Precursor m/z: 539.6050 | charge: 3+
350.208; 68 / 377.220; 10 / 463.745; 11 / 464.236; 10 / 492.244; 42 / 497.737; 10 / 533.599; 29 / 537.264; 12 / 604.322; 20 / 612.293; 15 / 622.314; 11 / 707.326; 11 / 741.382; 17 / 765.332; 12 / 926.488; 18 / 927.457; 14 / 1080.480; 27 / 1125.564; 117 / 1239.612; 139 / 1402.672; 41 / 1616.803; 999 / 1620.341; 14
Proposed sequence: K(hib)YNPTWHC(cam)IVGR (confidence 0.90)
PTMs: hydroxyisobutyrylation on K1 and carbamidomethylation on C8; Calculated mass: 1615.7929 Da; Explained intensity: 91%; Cleavages seen: 6 of 11; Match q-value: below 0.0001; Neutral mass: 1615.793 Da
Peaks accounted for: 1616.803 -> parent; 1239.612 -> y10; 1125.564 -> y9; 350.208 -> a2; 492.244 -> b3; 1402.672 -> y11; 533.599 -> parent-H2O^3; 604.322 -> y5; 741.382 -> y6; 927.457 -> y7; 464.236 -> y7^2

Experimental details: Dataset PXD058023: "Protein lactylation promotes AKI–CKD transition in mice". Sample from Mus musculus. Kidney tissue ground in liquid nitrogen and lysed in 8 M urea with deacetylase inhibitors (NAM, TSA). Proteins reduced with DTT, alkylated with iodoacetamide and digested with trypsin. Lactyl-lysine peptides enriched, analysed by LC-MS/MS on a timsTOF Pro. Experimental condition: material: kidney. Proteins were subjected to digestion with trypsin. MS/MS acquired on timsTOF Pro. Processing: isotope clusters collapsed and converted to charge 1; other peaks left as measured.